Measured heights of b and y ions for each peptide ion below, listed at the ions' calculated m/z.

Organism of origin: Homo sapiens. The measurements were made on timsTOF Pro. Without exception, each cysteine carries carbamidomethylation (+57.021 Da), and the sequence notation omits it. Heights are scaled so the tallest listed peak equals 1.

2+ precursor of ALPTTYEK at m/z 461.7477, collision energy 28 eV
m/z 276.155 (I=0.21) "y2", m/z 439.219 (I=0.15) "y3", m/z 540.266 (I=0.34) "y4", m/z 641.314 (I=0.43) "y5", m/z 738.367 (I=1.00) "y6"

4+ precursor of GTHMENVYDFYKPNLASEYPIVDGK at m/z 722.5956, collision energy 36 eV
m/z 296.135 (I=0.24) "b3", m/z 314.687 (I=0.41) "y6 2+", m/z 319.161 (I=0.35) "y3", m/z 418.230 (I=0.27) "y4", m/z 427.176 (I=0.21) "b4",
m/z 531.314 (I=0.41) "y5", m/z 556.218 (I=0.63) "b5", m/z 597.748 (I=0.24) "b10 2+", m/z 628.366 (I=0.74) "y6", m/z 670.261 (I=0.35) "b6",
m/z 765.912 (I=0.37) "y14 2+", m/z 769.330 (I=1.00) "b7", m/z 791.430 (I=0.38) "y7", m/z 848.875 (I=0.55) "b14 2+", m/z 905.417 (I=0.54) "b15 2+",
m/z 920.472 (I=0.25) "y8", m/z 932.393 (I=0.24) "b8", m/z 940.935 (I=0.47) "b16 2+", m/z 978.491 (I=0.32) "y17 2+", m/z 984.451 (I=0.45) "b17 2+",
m/z 1007.504 (I=0.20) "y9", m/z 1047.420 (I=0.21) "b9", m/z 1048.973 (I=0.29) "b18 2+", m/z 1060.023 (I=0.63) "y18 2+", m/z 1078.542 (I=0.04) "y10",
m/z 1130.504 (I=0.30) "b19 2+", m/z 1194.488 (I=0.21) "b10", m/z 1357.552 (I=0.26) "b11", m/z 1402.721 (I=0.25) "y13"

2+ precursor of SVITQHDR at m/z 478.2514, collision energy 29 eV
m/z 290.146 (I=0.28) "y2", m/z 427.205 (I=0.35) "y3", m/z 555.263 (I=0.30) "y4", m/z 656.311 (I=1.00) "y5", m/z 769.395 (I=0.81) "y6",
m/z 868.464 (I=0.28) "y7"

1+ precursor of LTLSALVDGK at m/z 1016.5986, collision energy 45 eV
m/z 486.292 (I=1.00) "b5", m/z 531.314 (I=0.48) "y5", m/z 599.376 (I=0.86) "b6", m/z 689.383 (I=0.40) "y7", m/z 698.445 (I=0.70) "b7",
m/z 813.472 (I=0.47) "b8"

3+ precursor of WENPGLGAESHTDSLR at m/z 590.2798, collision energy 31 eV
m/z 316.129 (I=0.74) "b2", m/z 536.755 (I=1.00) "y10 2+", m/z 591.310 (I=0.42) "y5", m/z 593.297 (I=0.76) "y11 2+", m/z 621.807 (I=0.86) "y12 2+",
m/z 670.334 (I=0.71) "y13 2+", m/z 727.355 (I=0.58) "y14 2+", m/z 728.369 (I=0.61) "y6", m/z 815.401 (I=0.79) "y7", m/z 825.389 (I=0.61) "b8",
m/z 944.443 (I=0.50) "y8", m/z 1015.480 (I=0.15) "y9", m/z 1072.502 (I=0.43) "y10"

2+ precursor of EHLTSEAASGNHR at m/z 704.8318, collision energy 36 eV
m/z 481.241 (I=0.53) "b4", m/z 570.274 (I=1.00) "y5", m/z 697.315 (I=0.44) "b6", m/z 712.349 (I=0.91) "y7", m/z 841.391 (I=0.24) "y8",
m/z 928.423 (I=0.70) "y9"

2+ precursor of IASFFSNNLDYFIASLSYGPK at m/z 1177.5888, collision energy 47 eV
m/z 244.166 (I=0.60) "y2", m/z 551.282 (I=0.59) "y5", m/z 751.398 (I=1.00) "y7", m/z 822.436 (I=0.78) "y8", m/z 881.415 (I=0.75) "b8",
m/z 935.520 (I=0.24) "y9", m/z 994.499 (I=0.80) "b9", m/z 1082.588 (I=0.57) "y10", m/z 1272.589 (I=0.64) "b11", m/z 1532.742 (I=0.84) "b13"

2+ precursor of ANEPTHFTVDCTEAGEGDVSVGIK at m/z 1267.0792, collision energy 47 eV
m/z 503.319 (I=0.82) "y5", m/z 602.387 (I=0.68) "y6", m/z 774.436 (I=0.99) "y8", m/z 898.405 (I=0.23) "b8", m/z 1031.537 (I=0.73) "y11",
m/z 1160.579 (I=1.00) "y12"

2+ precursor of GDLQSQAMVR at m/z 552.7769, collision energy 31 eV
m/z 274.187 (I=0.12) "y2", m/z 286.140 (I=0.05) "b3", m/z 405.228 (I=0.07) "y3", m/z 414.198 (I=0.08) "b4", m/z 476.265 (I=0.04) "y4",
m/z 501.230 (I=0.09) "b5", m/z 604.324 (I=0.30) "y5", m/z 629.289 (I=0.04) "b6", m/z 691.356 (I=1.00) "y6", m/z 700.326 (I=0.03) "b7",
m/z 819.414 (I=0.43) "y7", m/z 831.367 (I=0.05) "b8", m/z 930.435 (I=0.03) "b9", m/z 932.498 (I=0.05) "y8"

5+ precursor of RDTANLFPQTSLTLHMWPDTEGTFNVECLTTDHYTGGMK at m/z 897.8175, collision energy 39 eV
m/z 444.220 (I=0.42) "b4", m/z 558.263 (I=0.73) "b5", m/z 671.347 (I=1.00) "b6", m/z 806.361 (I=0.50) "y14 2+", m/z 818.416 (I=0.58) "b7",
m/z 915.468 (I=0.60) "b8", m/z 936.916 (I=0.60) "y16 2+", m/z 1007.004 (I=0.44) "b17 2+", m/z 1043.527 (I=0.29) "b9", m/z 1080.472 (I=0.60) "y19 2+",
m/z 1110.488 (I=0.26) "y10", m/z 1130.996 (I=0.53) "y20 2+", m/z 1223.573 (I=0.46) "y11", m/z 1237.036 (I=0.55) "y22 2+", m/z 1256.600 (I=0.42) "b22 2+",
m/z 1512.646 (I=0.39) "y13", m/z 1688.292 (I=0.30) "b29 2+"

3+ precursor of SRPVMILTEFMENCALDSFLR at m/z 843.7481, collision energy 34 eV
m/z 522.303 (I=0.42) "y4", m/z 548.266 (I=0.45) "y9 2+", m/z 571.302 (I=0.43) "b5", m/z 637.330 (I=0.22) "y5", m/z 653.338 (I=0.60) "b11 2+",
m/z 684.386 (I=0.40) "b6", m/z 750.414 (I=0.45) "y6", m/z 797.470 (I=0.80) "b7", m/z 821.452 (I=0.32) "y7", m/z 854.896 (I=0.65) "b14 2+",
m/z 890.415 (I=1.00) "b15 2+", m/z 981.482 (I=0.37) "y8", m/z 1027.560 (I=0.26) "b9", m/z 1045.491 (I=0.47) "y17 2+", m/z 1095.525 (I=0.41) "y9",
m/z 1224.568 (I=0.13) "y10", m/z 1631.719 (I=0.33) "y13"

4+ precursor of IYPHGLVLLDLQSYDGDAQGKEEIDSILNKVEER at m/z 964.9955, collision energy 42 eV
m/z 374.207 (I=0.43) "b3", m/z 433.204 (I=0.25) "y3", m/z 532.273 (I=0.39) "y4", m/z 561.321 (I=1.00) "b10 2+", m/z 617.863 (I=0.64) "b11 2+",
m/z 660.367 (I=0.54) "y5", m/z 681.372 (I=0.49) "b6", m/z 722.886 (I=0.45) "y12 2+", m/z 774.410 (I=0.42) "y6", m/z 780.440 (I=0.32) "b7",
m/z 887.495 (I=0.52) "y7", m/z 893.524 (I=0.43) "b8", m/z 943.995 (I=0.36) "y16 2+", m/z 1006.608 (I=0.31) "b9", m/z 1037.027 (I=0.69) "y18 2+",
m/z 1065.537 (I=0.24) "y19 2+", m/z 1123.051 (I=0.34) "y20 2+", m/z 1204.582 (I=0.39) "y21 2+", m/z 1234.719 (I=0.22) "b11", m/z 1248.098 (I=0.33) "y22 2+",
m/z 1271.627 (I=0.35) "b23 2+"